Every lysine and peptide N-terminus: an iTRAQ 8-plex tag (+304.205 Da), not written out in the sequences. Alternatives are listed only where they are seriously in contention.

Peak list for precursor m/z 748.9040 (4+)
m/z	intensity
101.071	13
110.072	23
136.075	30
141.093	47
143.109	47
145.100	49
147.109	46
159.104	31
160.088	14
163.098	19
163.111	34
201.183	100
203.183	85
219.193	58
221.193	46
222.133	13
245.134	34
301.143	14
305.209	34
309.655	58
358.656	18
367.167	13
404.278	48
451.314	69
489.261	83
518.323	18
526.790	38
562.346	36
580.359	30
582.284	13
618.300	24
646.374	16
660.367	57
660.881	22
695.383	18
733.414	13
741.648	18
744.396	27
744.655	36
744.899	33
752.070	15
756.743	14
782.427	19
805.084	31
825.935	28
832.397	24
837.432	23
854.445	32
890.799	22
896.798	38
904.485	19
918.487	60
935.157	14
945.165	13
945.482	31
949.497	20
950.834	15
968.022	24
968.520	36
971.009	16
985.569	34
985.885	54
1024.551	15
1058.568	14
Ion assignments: 451.314 (y1 +K) | 618.300 (y2 +E[Cation:Ca]) | 309.655 (y2^2) | 367.167 (y3^2 +D) | 832.397 (y4 +V) | 945.482 (y5 +L) | 1058.568 (y6 +L) | 837.432 (y12^2) | 971.009 (y15^2 +PGL) | 404.278 (b1 +V) | 518.323 (b2 +N) | 733.414 (b4 +TN) | 526.790 (b6^2 +YR) | 660.367 (b9^2 +PGL) | 782.427 (b11^2 +PF) | 825.935 (b12^2 +S) | 854.445 (b13^2 +G) | 918.487 (b14^2 +Q) | 968.022 (b15^2 +V) | 1024.551 (b16^2 +L) | 301.143 (y2-NH3^2) | 358.656 (y3-NH3^2) | 744.396 (parent-H2O^4) | 744.655 (parent-NH3^4) | 101.071 (imm. Q) | 136.075 (imm. Y) | 305.209 (intact tag) | 968.520 (b15^2+i)
Interpretation: VNTNYRPGLPFSGQVLLVDEK plus a calcium ion in place of two protons (+37.947 Da), site not determined
Posterior probability: 0.90

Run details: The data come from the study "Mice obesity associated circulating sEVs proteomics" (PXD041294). Sample details: organism: Mus musculus; strain: C57BL/6; material: circulating small extracellular vesicles from blood; extract: ultracentrifugation-purified small extracellular vesicles, tryptic peptides; diet: control diet and high fat diet samples mixed (iTRAQ). Proteolysis: trypsin. For these measurements the instrument was Q Exactive.